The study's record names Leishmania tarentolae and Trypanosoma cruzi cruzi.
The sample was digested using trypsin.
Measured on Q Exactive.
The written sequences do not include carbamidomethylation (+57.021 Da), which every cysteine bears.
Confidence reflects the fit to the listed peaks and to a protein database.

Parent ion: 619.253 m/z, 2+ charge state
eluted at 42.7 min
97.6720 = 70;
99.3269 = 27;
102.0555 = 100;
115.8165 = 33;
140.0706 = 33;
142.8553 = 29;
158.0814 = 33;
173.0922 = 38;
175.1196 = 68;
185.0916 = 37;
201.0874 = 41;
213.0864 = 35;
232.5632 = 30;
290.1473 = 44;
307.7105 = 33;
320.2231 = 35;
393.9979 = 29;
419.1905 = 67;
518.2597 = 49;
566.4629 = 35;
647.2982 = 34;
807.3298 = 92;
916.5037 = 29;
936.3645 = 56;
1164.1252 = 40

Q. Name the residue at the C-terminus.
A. R = arginine.

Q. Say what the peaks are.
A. 102.0555 = a1, 173.0922 = TA internal, 175.1196 = y1, 201.0874 = AE internal, 213.0864 = b2-H2O, 290.1473 = y2, 419.1905 = y3, 518.2597 = y4, 647.2982 = y5, 807.3298 = y6

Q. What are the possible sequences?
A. ETAECEVEDR
Conf.: 99%

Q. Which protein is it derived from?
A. Uncharacterized protein (LtaPh_3549900, A0A640KU21, Leishmania tarentolae), residues 990 to 999.